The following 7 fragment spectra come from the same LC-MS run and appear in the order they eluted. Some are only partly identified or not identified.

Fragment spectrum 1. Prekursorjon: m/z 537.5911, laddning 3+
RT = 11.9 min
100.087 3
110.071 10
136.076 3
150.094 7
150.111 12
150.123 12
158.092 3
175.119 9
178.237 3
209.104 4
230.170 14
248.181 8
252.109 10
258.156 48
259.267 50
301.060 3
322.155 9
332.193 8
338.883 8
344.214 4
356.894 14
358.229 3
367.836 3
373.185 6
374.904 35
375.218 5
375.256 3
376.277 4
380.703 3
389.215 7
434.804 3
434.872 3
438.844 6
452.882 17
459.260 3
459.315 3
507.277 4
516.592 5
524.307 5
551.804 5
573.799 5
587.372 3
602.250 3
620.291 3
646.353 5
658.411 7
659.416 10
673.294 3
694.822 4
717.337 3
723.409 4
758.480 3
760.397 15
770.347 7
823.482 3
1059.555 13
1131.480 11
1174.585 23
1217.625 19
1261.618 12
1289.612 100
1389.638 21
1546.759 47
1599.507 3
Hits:
1. [+229.1629]-NYRNPANDDM[+15.9949]R (prob. 99%)
Error: +2.8 ppm
Bond coverage: 8 of 10
Taxon: Bacillus subtilis
Residues the ladder does not order: P5-N7
Labelled peaks:
100.087 3 [n/a]
110.071 10 [n/a]
136.076 3 [immonium Y]
150.094 7 [n/a]
150.111 12 [n/a]
150.123 12 [n/a]
158.092 3 [y1-NH3]
175.119 9 [y1]
178.237 3 [n/a]
209.104 4 [n/a]
230.170 14 [intact tag]
248.181 8 [n/a]
252.109 10 [n/a]
258.156 48 [y2-CH4SO]
259.267 50 [n/a]
301.060 3 [n/a]
322.155 9 [y2]
332.193 8 [b3^2]
338.883 8 [n/a]
344.214 4 [b1]
356.894 14 [n/a]
358.229 3 [n/a]
367.836 3 [n/a]
373.185 6 [y3-CH4SO]
374.904 35 [n/a]
375.218 5 [n/a]
375.256 3 [n/a]
376.277 4 [n/a]
380.703 3 [b4-NH3^2]
389.215 7 [b4^2]
434.804 3 [n/a]
434.872 3 [n/a]
438.844 6 [n/a]
452.882 17 [n/a]
459.260 3 [n/a]
459.315 3 [n/a]
507.277 4 [b2]
516.592 5 [n/a]
524.307 5 [n/a]
551.804 5 [n/a]
573.799 5 [n/a]
587.372 3 [n/a]
602.250 3 [y5-CH4SO]
620.291 3 [n/a]
646.353 5 [b3-NH3]
658.411 7 [n/a]
659.416 10 [n/a]
673.294 3 [y6-CH4SO]
694.822 4 [n/a]
717.337 3 [n/a]
723.409 4 [n/a]
758.480 3 [n/a]
760.397 15 [b4-NH3]
770.347 7 [y7-CH4SO]
823.482 3 [n/a]
1059.555 13 [b7]
1131.480 11 [n/a]
1174.585 23 [b8]
1217.625 19 [n/a]
1261.618 12 [a9]
1289.612 100 [b9]
1389.638 21 [n/a]
1546.759 47 [n/a]
1599.507 3 [n/a]

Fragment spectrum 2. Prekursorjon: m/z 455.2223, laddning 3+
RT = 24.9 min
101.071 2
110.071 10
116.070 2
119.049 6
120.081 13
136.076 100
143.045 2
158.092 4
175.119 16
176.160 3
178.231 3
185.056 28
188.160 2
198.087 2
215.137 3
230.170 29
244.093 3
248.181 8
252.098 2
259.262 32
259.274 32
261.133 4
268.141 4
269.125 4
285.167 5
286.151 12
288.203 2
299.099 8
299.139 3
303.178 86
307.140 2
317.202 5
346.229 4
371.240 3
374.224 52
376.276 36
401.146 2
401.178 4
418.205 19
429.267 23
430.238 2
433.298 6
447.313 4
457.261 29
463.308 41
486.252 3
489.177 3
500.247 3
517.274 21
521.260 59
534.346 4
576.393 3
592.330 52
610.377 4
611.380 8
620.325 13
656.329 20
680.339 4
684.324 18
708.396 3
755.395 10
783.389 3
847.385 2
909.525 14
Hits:
1. [+229.1629]-SGM[+15.9949]YYVN[+0.9840]QR (prob. 99%)
Error: +0.7 ppm
Bond coverage: 8 of 8
Taxon: Bacillus subtilis
Residues the ladder does not order: none
Labelled peaks:
101.071 2 [immonium Q]
110.071 10 [n/a]
116.070 2 [n/a]
119.049 6 [n/a]
120.081 13 [n/a]
136.076 100 [immonium Y]
143.045 2 [n/a]
158.092 4 [y1-NH3]
175.119 16 [y1]
176.160 3 [n/a]
178.231 3 [n/a]
185.056 28 [n/a]
188.160 2 [n/a]
198.087 2 [n/a]
215.137 3 [n/a]
230.170 29 [intact tag]
244.093 3 [N[+0.9840]Q internal]
248.181 8 [n/a]
252.098 2 [n/a]
259.262 32 [n/a]
259.274 32 [n/a]
261.133 4 [n/a]
268.141 4 [n/a]
269.125 4 [n/a]
285.167 5 [y2-H2O]
286.151 12 [y2-NH3]
288.203 2 [n/a]
299.099 8 [n/a]
299.139 3 [n/a]
303.178 86 [y2]
307.140 2 [n/a]
317.202 5 [b1]
346.229 4 [a2]
371.240 3 [n/a]
374.224 52 [b2]
376.276 36 [n/a]
401.146 2 [n/a]
401.178 4 [y3-NH3]
418.205 19 [y3]
429.267 23 [n/a]
430.238 2 [n/a]
433.298 6 [n/a]
447.313 4 [n/a]
457.261 29 [b3-CH4SO]
463.308 41 [n/a]
486.252 3 [n/a]
489.177 3 [n/a]
500.247 3 [y4-NH3]
517.274 21 [y4]
521.260 59 [b3]
534.346 4 [n/a]
576.393 3 [n/a]
592.330 52 [n/a]
610.377 4 [n/a]
611.380 8 [n/a]
620.325 13 [b4-CH4SO]
656.329 20 [a4]
680.339 4 [y5]
684.324 18 [b4]
708.396 3 [n/a]
755.395 10 [n/a]
783.389 3 [b5-CH4SO]
847.385 2 [b5]
909.525 14 [n/a]

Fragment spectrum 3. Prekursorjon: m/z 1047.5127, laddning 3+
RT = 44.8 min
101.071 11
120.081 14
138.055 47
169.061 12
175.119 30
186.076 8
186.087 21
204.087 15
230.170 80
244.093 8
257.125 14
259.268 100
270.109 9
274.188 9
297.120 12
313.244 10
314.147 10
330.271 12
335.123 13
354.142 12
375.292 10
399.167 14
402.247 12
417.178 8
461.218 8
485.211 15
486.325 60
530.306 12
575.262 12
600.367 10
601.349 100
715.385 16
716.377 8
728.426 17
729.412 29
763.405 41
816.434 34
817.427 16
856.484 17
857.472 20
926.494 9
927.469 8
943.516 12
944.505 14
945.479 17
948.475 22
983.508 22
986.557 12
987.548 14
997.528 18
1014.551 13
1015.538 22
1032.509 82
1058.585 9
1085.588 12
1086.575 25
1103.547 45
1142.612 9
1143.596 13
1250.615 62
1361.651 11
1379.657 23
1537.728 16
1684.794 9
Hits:
1. K[+229.1629]QNQQSAAGQGQFGTEFASETDAQQVR (prob. 80%)
2. [+229.1629]-KQNQQSAAGQGQFGTEFASETDAQQVR (prob. 20%)
Localization is not certain.
Taxon: Bacillus subtilis
Labelled peaks (best match):
101.071 11 [immonium Q]
120.081 14 [immonium F]
138.055 47 [n/a]
169.061 12 [n/a]
175.119 30 [y1]
186.076 8 [n/a]
186.087 21 [n/a]
204.087 15 [n/a]
230.170 80 [intact tag]
244.093 8 [n/a]
257.125 14 [AGQ internal]
259.268 100 [n/a]
270.109 9 [n/a]
274.188 9 [y2]
297.120 12 [n/a]
313.244 10 [n/a]
314.147 10 [QGQ internal]
330.271 12 [a1]
335.123 13 [n/a]
354.142 12 [n/a]
375.292 10 [n/a]
399.167 14 [n/a]
402.247 12 [y3]
417.178 8 [n/a]
461.218 8 [QGQF internal]
485.211 15 [n/a]
486.325 60 [b2]
530.306 12 [y4]
575.262 12 [n/a]
600.367 10 [b3]
601.349 100 [y5]
715.385 16 [n/a]
716.377 8 [n/a]
728.426 17 [b4]
729.412 29 [n/a]
763.405 41 [n/a]
816.434 34 [n/a]
817.427 16 [n/a]
856.484 17 [b5]
857.472 20 [n/a]
926.494 9 [b6-NH3]
927.469 8 [n/a]
943.516 12 [b6]
944.505 14 [n/a]
945.479 17 [n/a]
948.475 22 [n/a]
983.508 22 [n/a]
986.557 12 [a7]
987.548 14 [n/a]
997.528 18 [b7-NH3]
1014.551 13 [b7]
1015.538 22 [n/a]
1032.509 82 [n/a]
1058.585 9 [n/a]
1085.588 12 [b8]
1086.575 25 [n/a]
1103.547 45 [n/a]
1142.612 9 [b9]
1143.596 13 [n/a]
1250.615 62 [n/a]
1361.651 11 [n/a]
1379.657 23 [n/a]
1537.728 16 [n/a]
1684.794 9 [n/a]

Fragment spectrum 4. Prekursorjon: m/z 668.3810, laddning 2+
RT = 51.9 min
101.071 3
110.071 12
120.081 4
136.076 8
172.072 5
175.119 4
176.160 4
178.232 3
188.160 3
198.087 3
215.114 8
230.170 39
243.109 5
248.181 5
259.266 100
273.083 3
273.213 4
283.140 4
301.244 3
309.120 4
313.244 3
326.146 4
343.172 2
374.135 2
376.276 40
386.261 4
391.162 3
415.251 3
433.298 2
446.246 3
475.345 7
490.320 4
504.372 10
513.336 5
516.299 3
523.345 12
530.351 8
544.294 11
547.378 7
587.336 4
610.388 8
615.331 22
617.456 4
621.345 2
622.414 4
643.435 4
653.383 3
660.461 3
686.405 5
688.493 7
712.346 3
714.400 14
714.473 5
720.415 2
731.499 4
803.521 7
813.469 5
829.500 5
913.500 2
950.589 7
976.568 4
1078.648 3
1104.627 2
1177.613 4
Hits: unidentified

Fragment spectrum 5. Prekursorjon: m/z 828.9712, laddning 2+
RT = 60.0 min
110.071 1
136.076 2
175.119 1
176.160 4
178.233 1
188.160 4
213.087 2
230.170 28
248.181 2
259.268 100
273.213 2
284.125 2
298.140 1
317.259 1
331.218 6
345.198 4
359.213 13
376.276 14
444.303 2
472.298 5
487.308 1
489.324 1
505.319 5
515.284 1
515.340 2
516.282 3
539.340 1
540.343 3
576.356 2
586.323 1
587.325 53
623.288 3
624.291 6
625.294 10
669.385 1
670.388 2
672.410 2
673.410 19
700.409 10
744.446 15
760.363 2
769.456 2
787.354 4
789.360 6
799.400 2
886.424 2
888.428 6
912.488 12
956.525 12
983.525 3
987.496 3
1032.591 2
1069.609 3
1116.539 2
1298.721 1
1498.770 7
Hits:
1. [+229.1629]-ELDLPDAPAEK[+229.1629] at M+1 (prob. 99%)
Bond coverage: 9 of 10
Taxon: Bacillus subtilis
Residues the ladder does not order: P5-D6
Labelled peaks:
110.071 1 [n/a]
136.076 2 [n/a]
175.119 1 [n/a]
176.160 4 [n/a]
178.233 1 [n/a]
188.160 4 [n/a]
213.087 2 [PD internal]
230.170 28 [intact tag]
248.181 2 [n/a]
259.268 100 [n/a]
273.213 2 [n/a]
284.125 2 [PDA internal]
298.140 1 [PAE internal]
317.259 1 [n/a]
331.218 6 [a1]
345.198 4 [n/a]
359.213 13 [b1]
376.276 14 [y1]
444.303 2 [a2]
472.298 5 [b2]
487.308 1 [y2-H2O]
489.324 1 [n/a]
505.319 5 [y2]
515.284 1 [n/a]
515.340 2 [n/a]
516.282 3 [n/a]
539.340 1 [n/a]
540.343 3 [n/a]
576.356 2 [y3]
586.323 1 [n/a]
587.325 53 [b3]
623.288 3 [n/a]
624.291 6 [n/a]
625.294 10 [n/a]
669.385 1 [n/a]
670.388 2 [n/a]
672.410 2 [a4]
673.410 19 [y4]
700.409 10 [b4]
744.446 15 [y5]
760.363 2 [n/a]
769.456 2 [n/a]
787.354 4 [n/a]
789.360 6 [n/a]
799.400 2 [n/a]
886.424 2 [n/a]
888.428 6 [n/a]
912.488 12 [b6]
956.525 12 [y7]
983.525 3 [b7]
987.496 3 [n/a]
1032.591 2 [n/a]
1069.609 3 [y8]
1116.539 2 [n/a]
1298.721 1 [n/a]
1498.770 7 [n/a]

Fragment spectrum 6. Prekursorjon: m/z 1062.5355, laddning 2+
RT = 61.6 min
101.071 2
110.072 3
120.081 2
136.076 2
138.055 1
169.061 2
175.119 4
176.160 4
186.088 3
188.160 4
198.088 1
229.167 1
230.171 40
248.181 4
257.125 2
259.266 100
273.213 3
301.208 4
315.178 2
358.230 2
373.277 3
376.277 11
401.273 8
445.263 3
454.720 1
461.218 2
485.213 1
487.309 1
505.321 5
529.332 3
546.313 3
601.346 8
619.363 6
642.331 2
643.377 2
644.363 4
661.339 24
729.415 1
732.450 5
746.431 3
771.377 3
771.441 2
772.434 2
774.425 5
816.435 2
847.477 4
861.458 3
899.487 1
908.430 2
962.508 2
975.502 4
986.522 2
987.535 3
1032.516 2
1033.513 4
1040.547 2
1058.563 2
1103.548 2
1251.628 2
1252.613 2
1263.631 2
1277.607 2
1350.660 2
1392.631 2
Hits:
1. [+229.1629]-AGSTDISNWDDINEK[+229.1629] at M+1 (prob. 60%)
2. [+229.1629]-AGSTDISN[+0.9840]WDDINEK[+229.1629] (prob. 40%)
Either deamidation, or the instrument picked a heavier isotope.
Taxon: Bacillus subtilis
Labelled peaks (best match):
101.071 2 [n/a]
110.072 3 [n/a]
120.081 2 [n/a]
136.076 2 [n/a]
138.055 1 [n/a]
169.061 2 [n/a]
175.119 4 [n/a]
176.160 4 [n/a]
186.088 3 [n/a]
188.160 4 [n/a]
198.088 1 [n/a]
229.167 1 [n/a]
230.171 40 [intact tag]
248.181 4 [n/a]
257.125 2 [n/a]
259.266 100 [n/a]
273.213 3 [a1]
301.208 4 [b1]
315.178 2 [n/a]
358.230 2 [b2]
373.277 3 [n/a]
376.277 11 [y1]
401.273 8 [n/a]
445.263 3 [b3]
454.720 1 [n/a]
461.218 2 [n/a]
485.213 1 [n/a]
487.309 1 [y2-H2O]
505.321 5 [y2]
529.332 3 [n/a]
546.313 3 [b4]
601.346 8 [y3-H2O]
619.363 6 [y3]
642.331 2 [n/a]
643.377 2 [n/a]
644.363 4 [n/a]
661.339 24 [b5]
729.415 1 [n/a]
732.450 5 [y4]
746.431 3 [a6]
771.377 3 [n/a]
771.441 2 [n/a]
772.434 2 [n/a]
774.425 5 [b6]
816.435 2 [n/a]
847.477 4 [y5]
861.458 3 [b7]
899.487 1 [n/a]
908.430 2 [n/a]
962.508 2 [y6]
975.502 4 [b8]
986.522 2 [n/a]
987.535 3 [n/a]
1032.516 2 [n/a]
1033.513 4 [n/a]
1040.547 2 [n/a]
1058.563 2 [n/a]
1103.548 2 [n/a]
1251.628 2 [n/a]
1252.613 2 [n/a]
1263.631 2 [n/a]
1277.607 2 [n/a]
1350.660 2 [n/a]
1392.631 2 [n/a]

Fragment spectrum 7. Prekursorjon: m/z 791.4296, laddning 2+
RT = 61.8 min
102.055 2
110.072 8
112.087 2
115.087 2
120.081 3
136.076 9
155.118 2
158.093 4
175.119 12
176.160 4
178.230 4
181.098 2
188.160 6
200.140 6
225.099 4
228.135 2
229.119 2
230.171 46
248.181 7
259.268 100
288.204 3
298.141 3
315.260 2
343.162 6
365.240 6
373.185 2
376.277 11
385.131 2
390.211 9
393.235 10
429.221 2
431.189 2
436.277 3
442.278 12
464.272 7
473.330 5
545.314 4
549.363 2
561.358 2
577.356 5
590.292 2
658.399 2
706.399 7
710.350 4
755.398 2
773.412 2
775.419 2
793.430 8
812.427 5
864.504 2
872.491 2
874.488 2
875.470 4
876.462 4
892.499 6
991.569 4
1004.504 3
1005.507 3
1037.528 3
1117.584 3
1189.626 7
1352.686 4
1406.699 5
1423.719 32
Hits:
1. [+229.1629]-YALESVVAEGTGR at M+1 (prob. 99%)
Bond coverage: 9 of 12
Taxon: Bacillus subtilis
Residues the ladder does not order: A8-E9, G10-G12
Labelled peaks:
102.055 2 [immonium E]
110.072 8 [n/a]
112.087 2 [immonium R-NH3]
115.087 2 [n/a]
120.081 3 [n/a]
136.076 9 [immonium Y]
155.118 2 [n/a]
158.093 4 [y1-NH3]
175.119 12 [y1]
176.160 4 [n/a]
178.230 4 [n/a]
181.098 2 [n/a]
188.160 6 [n/a]
200.140 6 [n/a]
225.099 4 [n/a]
228.135 2 [n/a]
229.119 2 [n/a]
230.171 46 [intact tag]
248.181 7 [n/a]
259.268 100 [n/a]
288.204 3 [n/a]
298.141 3 [n/a]
315.260 2 [n/a]
343.162 6 [n/a]
365.240 6 [a1]
373.185 2 [y4-NH3]
376.277 11 [n/a]
385.131 2 [n/a]
390.211 9 [y4]
393.235 10 [b1]
429.221 2 [n/a]
431.189 2 [n/a]
436.277 3 [a2]
442.278 12 [n/a]
464.272 7 [b2]
473.330 5 [n/a]
545.314 4 [n/a]
549.363 2 [a3]
561.358 2 [n/a]
577.356 5 [b3]
590.292 2 [y6]
658.399 2 [n/a]
706.399 7 [b4]
710.350 4 [n/a]
755.398 2 [n/a]
773.412 2 [n/a]
775.419 2 [b5-H2O]
793.430 8 [b5]
812.427 5 [n/a]
864.504 2 [a6]
872.491 2 [n/a]
874.488 2 [b6-H2O]
875.470 4 [n/a]
876.462 4 [n/a]
892.499 6 [b6]
991.569 4 [b7]
1004.504 3 [y10]
1005.507 3 [y10 13C]
1037.528 3 [n/a]
1117.584 3 [y11]
1189.626 7 [n/a]
1352.686 4 [n/a]
1406.699 5 [n/a]
1423.719 32 [n/a]

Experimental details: The sample comes from Bacillus subtilis PY79. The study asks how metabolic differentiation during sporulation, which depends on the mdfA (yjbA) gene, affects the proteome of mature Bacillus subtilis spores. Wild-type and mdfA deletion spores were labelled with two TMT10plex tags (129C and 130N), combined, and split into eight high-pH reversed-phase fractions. Recorded for this sample: strain: PY79; material: mature spores; extract: high pH reversed-phase peptide fraction; fraction: 2. The proteins had been digested by trypsin. Measured on Orbitrap Fusion.